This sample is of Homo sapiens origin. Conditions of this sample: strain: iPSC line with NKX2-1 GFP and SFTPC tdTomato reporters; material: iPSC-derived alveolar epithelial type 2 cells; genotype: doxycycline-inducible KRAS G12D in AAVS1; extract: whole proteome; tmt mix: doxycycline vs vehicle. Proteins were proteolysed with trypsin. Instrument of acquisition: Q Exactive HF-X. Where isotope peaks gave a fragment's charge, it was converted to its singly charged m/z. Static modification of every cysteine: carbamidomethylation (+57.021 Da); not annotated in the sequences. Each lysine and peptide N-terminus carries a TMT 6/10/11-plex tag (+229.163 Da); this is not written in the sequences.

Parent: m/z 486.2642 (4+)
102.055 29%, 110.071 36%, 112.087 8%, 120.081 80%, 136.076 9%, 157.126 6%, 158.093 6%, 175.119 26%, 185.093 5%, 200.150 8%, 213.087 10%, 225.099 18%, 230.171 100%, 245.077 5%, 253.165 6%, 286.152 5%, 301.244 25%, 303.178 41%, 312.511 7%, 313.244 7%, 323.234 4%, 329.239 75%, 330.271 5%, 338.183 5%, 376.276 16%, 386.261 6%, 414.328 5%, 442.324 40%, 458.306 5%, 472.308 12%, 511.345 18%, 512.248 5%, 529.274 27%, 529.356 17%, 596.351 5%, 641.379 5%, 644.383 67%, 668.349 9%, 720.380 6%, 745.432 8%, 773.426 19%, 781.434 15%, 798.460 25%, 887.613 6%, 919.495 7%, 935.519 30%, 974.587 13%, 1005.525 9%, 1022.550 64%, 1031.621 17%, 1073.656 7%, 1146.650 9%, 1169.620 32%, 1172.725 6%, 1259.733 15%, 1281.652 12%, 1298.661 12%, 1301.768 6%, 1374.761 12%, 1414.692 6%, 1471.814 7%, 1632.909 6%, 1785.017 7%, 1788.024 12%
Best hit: VLSDEFSHLRPEQR - 0.99
Formula: C82[13C]4H137N24[15N]O26 | Theoretical neutral mass: 1941.0271 Da | Precursor error: +0.3 ppm | Share of listed intensity explained: 77% | Backbone bonds with an ion: 11 of 13 | From protein: Structural maintenance of chromosomes protein 3 (SMC3, Q9UQE7) | Termini: one end was not made by the enzyme | Residues whose order the peaks leave open: L9-R10, P11-E12
Peak identities: y1 at 175.119 | y2 at 303.178 | y4 at 529.274 | y6 at 798.460 | y7 at 935.519 | y7+++ at 312.511 | y8 at 1022.550 | y9 at 1169.620 | y10 at 1298.661 | b1 at 329.239 | b2 at 442.324 | b3 at 529.356 | b4 at 644.383 | b5 at 773.426 | y1-NH3 at 158.093 | y2-NH3 at 286.152 | y4-NH3 at 512.248 | y5-NH3 at 668.349 | y6-NH3 at 781.434 | y8-NH3 at 1005.525 | b3-H2O at 511.345 | a1 at 301.244 | a2 at 414.328 | a5 at 745.432 | internal SH at 225.099 | internal DE at 245.077 | internal SHL at 338.183 | E immonium at 102.055 | H immonium at 110.071 | R-NH3 immonium at 112.087 | F immonium at 120.081 | whole tag at 230.171